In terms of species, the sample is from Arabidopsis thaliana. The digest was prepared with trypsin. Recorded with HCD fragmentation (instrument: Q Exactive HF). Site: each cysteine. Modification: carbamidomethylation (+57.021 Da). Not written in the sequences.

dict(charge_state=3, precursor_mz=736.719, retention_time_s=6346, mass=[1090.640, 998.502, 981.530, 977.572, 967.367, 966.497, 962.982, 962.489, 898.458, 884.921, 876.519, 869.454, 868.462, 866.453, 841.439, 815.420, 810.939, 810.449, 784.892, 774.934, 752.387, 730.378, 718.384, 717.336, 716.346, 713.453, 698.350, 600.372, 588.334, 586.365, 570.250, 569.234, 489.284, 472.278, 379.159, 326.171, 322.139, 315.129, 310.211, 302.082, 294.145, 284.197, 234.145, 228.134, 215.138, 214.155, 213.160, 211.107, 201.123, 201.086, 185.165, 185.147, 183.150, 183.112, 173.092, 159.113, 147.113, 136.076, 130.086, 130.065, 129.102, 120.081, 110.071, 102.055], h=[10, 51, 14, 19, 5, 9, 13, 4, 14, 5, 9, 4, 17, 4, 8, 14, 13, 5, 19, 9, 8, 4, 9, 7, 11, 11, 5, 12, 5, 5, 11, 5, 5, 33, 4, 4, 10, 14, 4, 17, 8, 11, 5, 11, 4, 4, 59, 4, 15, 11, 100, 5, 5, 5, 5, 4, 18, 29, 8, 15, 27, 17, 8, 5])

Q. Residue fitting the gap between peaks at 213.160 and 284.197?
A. gap=71.037; residue=alanine (A); residue mass=71.037

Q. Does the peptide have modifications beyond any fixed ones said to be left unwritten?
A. Yes, the peptide bears oxidation on M17.

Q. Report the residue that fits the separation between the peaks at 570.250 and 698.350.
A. The difference is 128.100, which corresponds to lysine (K), residue mass 128.095.

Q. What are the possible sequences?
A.
1. VIAENLSEEEIIGLKEM[Oxidation]FK - 99%

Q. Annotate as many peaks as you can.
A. 102.055: immonium E | 120.081: immonium F | 129.102: y1-H2O | 130.086: y1-NH3 | 147.113: y1 | 173.092: internal AE-CO | 183.112: internal LS-H2O | 185.165: a2 | 201.086: internal AE | 201.123: internal LS | 213.160: b2 | 228.134: internal NL | 284.197: b3 | 315.129: internal AEN | 570.250: y4 | 698.350: y5 | 784.892: y13++ | 810.939: b15-H2O++ | 841.439: y14++ | 868.462: y7 | 898.458: y15++ | 962.982: y16++ | 966.497: y17-CH4SO++ | 981.530: y8 | 998.502: y17++

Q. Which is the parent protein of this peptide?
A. Calcium-dependent protein kinase 3 (CPK3, Q42479), residues 371 to 389 (other genes whose proteins hold it: 1).

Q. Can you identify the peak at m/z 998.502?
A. It is y17++ at m/z 998.502: the last 17 residues (AENLSEEEIIGLKEMFK), charge 2+.

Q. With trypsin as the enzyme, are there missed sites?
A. 1 left uncut: after K15.